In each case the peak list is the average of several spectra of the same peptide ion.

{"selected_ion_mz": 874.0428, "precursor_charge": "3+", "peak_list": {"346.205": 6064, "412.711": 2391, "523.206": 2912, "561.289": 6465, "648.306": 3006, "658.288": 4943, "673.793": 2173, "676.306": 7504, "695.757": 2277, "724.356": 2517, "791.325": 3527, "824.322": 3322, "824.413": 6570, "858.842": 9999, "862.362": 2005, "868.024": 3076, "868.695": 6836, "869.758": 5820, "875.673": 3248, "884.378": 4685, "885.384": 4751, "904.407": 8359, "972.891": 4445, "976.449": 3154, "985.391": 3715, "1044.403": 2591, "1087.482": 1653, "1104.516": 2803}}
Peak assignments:
y(3) +AQK: 346.205
y(5) +SQ: 561.289
y(6) +Y: 724.356
y(7) +C(cam): 884.378
y(8) +C(cam): 1044.403
y(14)^2: 858.842
y(16)^2 +DI: 972.891
b(7): 676.306
b(8) +D: 791.325
b(9) +I: 904.407
b(7)-H2O: 658.288
a(7): 648.306
prec-H2O^3: 868.024
y(7) iso1: 885.384
Likeliest peptide: TDSTTGIDIAQQDETC(cam)C(cam)YSQAQK
How sure: fairly high
Alternatives: none close
Modified residues: carbamidomethylation on C16 and carbamidomethylation on C17; Monoisotopic mass: 2619.1065 Da; Matched intensity: 60%; Backbone bonds with an ion: 8 of 22; Stretches of unproven order: T1-I7, A10-T15, S19-Q20, A21-K23

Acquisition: The sample under study is from Zea mays. Precursors were fragmented using CID.